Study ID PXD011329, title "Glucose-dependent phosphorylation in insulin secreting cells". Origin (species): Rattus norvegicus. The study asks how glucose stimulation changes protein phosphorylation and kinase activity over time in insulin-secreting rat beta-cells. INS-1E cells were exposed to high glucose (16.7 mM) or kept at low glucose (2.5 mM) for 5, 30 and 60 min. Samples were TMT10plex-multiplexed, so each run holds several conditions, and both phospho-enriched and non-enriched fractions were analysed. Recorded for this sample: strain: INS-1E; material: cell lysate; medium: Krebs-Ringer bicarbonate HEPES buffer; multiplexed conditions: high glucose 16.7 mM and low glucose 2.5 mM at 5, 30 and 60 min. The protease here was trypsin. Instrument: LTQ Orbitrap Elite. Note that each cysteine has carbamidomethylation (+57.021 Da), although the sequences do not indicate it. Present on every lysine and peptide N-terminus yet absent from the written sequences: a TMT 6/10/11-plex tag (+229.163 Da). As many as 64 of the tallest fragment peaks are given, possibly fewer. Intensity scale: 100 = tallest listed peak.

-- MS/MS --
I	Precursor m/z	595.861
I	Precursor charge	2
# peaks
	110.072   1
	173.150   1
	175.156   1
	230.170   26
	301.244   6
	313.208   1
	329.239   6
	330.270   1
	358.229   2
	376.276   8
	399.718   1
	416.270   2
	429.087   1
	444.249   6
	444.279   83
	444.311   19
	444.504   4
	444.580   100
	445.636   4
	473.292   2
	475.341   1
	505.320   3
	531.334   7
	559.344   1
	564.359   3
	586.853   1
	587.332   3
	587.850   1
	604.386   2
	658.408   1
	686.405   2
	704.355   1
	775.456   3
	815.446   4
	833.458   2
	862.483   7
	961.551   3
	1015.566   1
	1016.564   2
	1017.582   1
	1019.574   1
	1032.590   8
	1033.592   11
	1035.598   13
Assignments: 376.276 (y1); 505.320 (y2); 604.386 (y3); 775.456 (y5); 862.483 (y6); 329.239 (b1); 416.270 (b2); 473.292 (b3); 587.332 (b4); 686.405 (b5); 815.446 (b6); 301.244 (a1); 559.344 (a4); 658.408 (a5); 586.853 (parent-H2O(2+)); 230.170 (whole tag)
Best match: VSGNVEK
Estimated probability: 0.90
Also possible: n/a
Modified residues: only the fixed ones; Cleavages seen: 6 of 6; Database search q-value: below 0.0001; Source protein: Exportin-2 (Cse1l, A0ABK0L107); Protein positions: 833-839; Protein's organism: Rattus norvegicus; Measured neutral mass: 1189.707 Da